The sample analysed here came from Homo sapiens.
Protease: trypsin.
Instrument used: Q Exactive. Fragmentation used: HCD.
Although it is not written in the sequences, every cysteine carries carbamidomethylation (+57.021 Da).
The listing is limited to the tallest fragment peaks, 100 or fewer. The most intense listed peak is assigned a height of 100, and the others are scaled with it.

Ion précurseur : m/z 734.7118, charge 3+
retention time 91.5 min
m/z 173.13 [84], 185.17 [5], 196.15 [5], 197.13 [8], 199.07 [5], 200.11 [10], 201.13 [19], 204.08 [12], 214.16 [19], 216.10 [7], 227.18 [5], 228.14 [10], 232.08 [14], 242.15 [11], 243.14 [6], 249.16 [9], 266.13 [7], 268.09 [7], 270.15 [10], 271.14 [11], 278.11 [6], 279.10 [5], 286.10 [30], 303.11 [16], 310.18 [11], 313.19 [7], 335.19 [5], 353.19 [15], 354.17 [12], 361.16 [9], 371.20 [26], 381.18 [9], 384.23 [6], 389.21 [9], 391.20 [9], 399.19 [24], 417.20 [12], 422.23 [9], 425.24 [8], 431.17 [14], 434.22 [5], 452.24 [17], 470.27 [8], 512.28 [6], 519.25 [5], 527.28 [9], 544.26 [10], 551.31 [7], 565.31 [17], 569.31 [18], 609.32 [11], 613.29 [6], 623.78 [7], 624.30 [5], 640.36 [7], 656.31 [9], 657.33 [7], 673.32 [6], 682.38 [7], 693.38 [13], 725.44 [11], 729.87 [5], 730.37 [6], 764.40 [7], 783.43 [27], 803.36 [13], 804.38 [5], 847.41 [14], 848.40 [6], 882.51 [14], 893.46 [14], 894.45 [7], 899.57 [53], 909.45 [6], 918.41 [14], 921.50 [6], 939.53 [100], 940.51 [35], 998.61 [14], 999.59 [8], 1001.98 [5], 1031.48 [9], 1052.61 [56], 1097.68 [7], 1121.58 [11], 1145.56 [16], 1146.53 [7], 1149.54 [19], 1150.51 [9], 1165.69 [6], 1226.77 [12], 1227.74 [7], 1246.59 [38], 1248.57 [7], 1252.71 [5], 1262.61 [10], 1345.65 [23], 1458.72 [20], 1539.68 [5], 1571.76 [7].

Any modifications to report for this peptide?
No, there is none to report.

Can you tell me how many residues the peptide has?
The peptide is 19 residues long.

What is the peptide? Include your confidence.
SICAAQILVTNLDFHDEQK (firm, 99%)

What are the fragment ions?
{"173.13": "a2", "201.13": "b2", "361.16": "b3", "623.78": "y10++", "656.31": "y5", "673.32": "y11++", "729.87": "y12++", "730.37": "y12++ 13C", "803.36": "y6", "918.41": "y7", "1031.48": "y8", "1246.59": "y10", "1345.65": "y11", "1458.72": "y12"}

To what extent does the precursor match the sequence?
The error is +15.8 ppm relative to the theoretical m/z of 734.7002.

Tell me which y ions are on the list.
y5, y6, y7, y8, y10, y11 and y12.